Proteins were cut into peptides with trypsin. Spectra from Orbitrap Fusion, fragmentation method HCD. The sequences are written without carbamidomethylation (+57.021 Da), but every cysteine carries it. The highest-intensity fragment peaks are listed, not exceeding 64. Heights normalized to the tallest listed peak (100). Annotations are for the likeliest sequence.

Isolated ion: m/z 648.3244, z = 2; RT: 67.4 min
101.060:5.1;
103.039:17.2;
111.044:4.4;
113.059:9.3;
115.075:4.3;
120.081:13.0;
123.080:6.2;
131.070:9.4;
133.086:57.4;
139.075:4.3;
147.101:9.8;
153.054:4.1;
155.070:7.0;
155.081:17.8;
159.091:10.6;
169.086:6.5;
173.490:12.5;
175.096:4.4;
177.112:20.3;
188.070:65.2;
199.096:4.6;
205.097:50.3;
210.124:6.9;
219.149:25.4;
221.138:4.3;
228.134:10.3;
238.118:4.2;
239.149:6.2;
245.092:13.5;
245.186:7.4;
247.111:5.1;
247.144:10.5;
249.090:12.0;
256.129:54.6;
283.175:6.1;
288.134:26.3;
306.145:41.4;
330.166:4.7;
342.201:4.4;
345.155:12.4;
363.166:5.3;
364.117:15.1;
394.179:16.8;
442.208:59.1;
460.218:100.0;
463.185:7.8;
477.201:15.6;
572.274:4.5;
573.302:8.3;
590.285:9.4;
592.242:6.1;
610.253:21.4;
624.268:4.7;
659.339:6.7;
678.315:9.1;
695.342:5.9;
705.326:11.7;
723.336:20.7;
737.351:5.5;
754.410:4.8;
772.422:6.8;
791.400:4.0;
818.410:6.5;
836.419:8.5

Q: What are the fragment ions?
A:
120.081: immonium F
155.081: internal-PG
159.091: immonium W
205.097: y1
219.149: a2
238.118: internal-PGT-H2O
247.111: internal-VM[Oxidation]
247.144: b2
249.090: internal-M[Oxidation]T
256.129: internal-PGT
288.134: y2-H2O
306.145: y2
330.166: internal-TDL
342.201: internal-DLL
345.155: y3-H2O
363.166: y3
364.117: internal-M[Oxidation]TD
394.179: b3
442.208: y4-H2O
460.218: y4
463.185: internal-VM[Oxidation]TD
477.201: internal-M[Oxidation]TDL
573.302: y5
592.242: b5-H2O
610.253: b5
659.339: b6-CH4SO
695.342: a6
705.326: b6-H2O
723.336: b6
772.422: b7-CH4SO
818.410: b7-H2O
836.419: b7

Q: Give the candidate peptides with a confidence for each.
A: FVM[Oxidation]TDLLPGTW (99%)

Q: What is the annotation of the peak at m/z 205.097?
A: That peak, m/z 205.097, is y1: the last residue (W), charge 1+.

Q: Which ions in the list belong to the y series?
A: y1, y2, y3, y4 and y5.